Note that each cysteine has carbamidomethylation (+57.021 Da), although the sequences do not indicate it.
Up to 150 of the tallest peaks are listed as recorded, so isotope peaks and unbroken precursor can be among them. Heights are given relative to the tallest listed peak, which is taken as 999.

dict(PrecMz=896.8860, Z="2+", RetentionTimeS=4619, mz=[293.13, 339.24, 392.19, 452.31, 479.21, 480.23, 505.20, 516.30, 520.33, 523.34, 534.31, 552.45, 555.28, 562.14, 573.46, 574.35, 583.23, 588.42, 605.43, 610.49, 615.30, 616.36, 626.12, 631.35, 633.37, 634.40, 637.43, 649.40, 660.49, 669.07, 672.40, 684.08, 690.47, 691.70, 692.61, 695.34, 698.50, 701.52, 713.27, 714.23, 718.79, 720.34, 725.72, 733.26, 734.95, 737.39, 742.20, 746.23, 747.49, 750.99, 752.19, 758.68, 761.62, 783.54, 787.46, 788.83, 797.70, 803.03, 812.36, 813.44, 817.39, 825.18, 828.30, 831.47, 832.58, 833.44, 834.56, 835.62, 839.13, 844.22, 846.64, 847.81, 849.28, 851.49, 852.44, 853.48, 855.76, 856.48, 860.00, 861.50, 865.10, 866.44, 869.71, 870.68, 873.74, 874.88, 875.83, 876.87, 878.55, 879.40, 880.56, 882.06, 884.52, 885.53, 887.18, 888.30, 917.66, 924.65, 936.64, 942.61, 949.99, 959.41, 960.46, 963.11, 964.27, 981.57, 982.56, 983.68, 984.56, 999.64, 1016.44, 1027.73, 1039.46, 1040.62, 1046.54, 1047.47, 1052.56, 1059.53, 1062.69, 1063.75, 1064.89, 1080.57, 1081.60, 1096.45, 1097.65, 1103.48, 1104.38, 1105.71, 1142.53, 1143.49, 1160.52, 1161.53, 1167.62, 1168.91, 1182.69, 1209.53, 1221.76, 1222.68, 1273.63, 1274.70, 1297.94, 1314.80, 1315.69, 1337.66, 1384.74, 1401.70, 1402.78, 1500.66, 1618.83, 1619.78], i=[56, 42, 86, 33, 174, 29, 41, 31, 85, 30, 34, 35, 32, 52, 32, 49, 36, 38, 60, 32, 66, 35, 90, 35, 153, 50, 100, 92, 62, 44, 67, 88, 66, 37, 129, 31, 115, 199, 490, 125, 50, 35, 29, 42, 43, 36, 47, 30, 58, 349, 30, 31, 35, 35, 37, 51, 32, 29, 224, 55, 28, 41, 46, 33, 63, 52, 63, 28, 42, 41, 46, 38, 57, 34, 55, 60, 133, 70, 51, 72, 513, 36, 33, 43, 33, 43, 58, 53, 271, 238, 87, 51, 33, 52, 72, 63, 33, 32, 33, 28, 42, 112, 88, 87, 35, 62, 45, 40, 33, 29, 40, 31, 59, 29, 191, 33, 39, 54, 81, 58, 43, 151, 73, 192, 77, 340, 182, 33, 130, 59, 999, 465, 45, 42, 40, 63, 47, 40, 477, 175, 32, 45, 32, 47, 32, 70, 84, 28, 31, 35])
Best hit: YEVQLGGSM[Oxidation]VSM[Oxidation]SGCR
ID confidence: 99%
Elemental formula: C71H117N21O27S3; Theoretical neutral mass: 1791.7590 Da; Share of listed intensity explained: 50%; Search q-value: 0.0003; Protein's organism: Homo sapiens; Residues the ladder does not order: Y1-E2, S13-R16
Fragment assignments: [(293.13, "b2"), (392.19, "y3 or b3"), (479.21, "y4"), (520.33, "b4"), (605.43, "a5"), (615.30, "b5-H2O"), (626.12, "y5"), (633.37, "b5"), (634.40, "b5 isotope"), (637.43, "y12^2+"), (672.40, "b6-H2O"), (690.47, "b6"), (695.34, "y6-H2O"), (701.52, "y13^2+"), (713.27, "y6"), (714.23, "y6 isotope"), (747.49, "b7"), (750.99, "y14^2+"), (812.36, "y7"), (813.44, "y7 isotope"), (817.39, "b8-NH3"), (959.41, "y8"), (960.46, "y8 isotope"), (981.57, "b9"), (982.56, "b9 isotope"), (1046.54, "y9"), (1047.47, "y9 isotope"), (1080.57, "b10"), (1081.60, "b10 isotope"), (1103.48, "y10"), (1104.38, "y10 isotope"), (1142.53, "y11-H2O"), (1160.52, "y11"), (1161.53, "y11 isotope"), (1167.62, "b11"), (1273.63, "y12"), (1274.70, "y12 isotope"), (1500.66, "y14")]

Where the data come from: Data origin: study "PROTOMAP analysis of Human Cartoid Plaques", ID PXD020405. Material from Homo sapiens was analysed. The protease used was trypsin. Spectra were acquired by CID fragmentation. Fragment m/z values are accurate only to about 0.5.